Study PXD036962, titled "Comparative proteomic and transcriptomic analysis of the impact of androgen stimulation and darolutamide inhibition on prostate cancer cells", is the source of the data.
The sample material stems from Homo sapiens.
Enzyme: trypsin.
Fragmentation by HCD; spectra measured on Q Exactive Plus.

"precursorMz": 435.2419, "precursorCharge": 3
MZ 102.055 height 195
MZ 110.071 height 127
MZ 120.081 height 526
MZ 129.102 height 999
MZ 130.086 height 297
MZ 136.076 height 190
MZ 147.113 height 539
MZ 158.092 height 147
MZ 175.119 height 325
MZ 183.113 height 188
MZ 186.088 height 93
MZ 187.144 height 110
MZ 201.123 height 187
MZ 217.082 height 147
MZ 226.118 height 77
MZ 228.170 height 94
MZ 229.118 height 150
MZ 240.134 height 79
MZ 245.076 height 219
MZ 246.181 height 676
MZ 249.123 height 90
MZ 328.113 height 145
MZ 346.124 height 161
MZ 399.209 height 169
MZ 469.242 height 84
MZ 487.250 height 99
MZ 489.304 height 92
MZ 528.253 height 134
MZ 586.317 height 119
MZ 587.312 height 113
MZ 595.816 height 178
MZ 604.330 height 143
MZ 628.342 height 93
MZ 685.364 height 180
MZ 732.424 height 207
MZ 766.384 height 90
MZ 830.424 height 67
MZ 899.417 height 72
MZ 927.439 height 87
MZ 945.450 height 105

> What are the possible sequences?
LDETIKDKDVK
Confidence: high

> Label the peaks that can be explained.
129.10 y1-H2O, 246.18 y2, 147.11 y1, 130.09 y1-NH3, 732.42 y6, 102.06 Imm-E, 201.12 a2, 595.82 y10^2+, 399.21 b7-H2O^2+, 346.12 internal-DET, 229.12 b2, 328.11 internal-DET-H2O, 604.33 y5, 586.32 y5-H2O, 487.25 internal-KDKD, 228.17 y2-H2O, 489.30 y4

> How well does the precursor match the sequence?
Theoretical m/z 435.2416; mass error +0.6 ppm.